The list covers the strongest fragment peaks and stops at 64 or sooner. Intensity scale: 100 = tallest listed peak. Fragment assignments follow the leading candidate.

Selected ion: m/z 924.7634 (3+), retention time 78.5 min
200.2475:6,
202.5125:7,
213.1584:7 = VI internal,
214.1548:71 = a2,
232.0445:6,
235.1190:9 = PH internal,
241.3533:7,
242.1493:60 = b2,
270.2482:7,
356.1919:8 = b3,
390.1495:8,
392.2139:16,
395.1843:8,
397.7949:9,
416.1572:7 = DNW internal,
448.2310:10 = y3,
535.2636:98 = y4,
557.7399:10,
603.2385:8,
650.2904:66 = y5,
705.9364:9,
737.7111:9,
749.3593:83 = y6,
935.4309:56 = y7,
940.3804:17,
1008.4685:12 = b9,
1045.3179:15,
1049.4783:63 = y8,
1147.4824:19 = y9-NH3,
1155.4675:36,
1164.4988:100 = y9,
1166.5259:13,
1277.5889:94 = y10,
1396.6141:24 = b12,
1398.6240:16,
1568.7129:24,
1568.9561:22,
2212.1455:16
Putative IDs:
* (cam)-LANTPHTDTWSDVIDNWVDSSWR, 65%
* another sequence or form, 35%

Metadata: In terms of species, the sample is from Schistosoma mansoni. Experimental condition: material: esophageal fragment; time: adult, 45 days after mouse infection. Digestion: trypsin.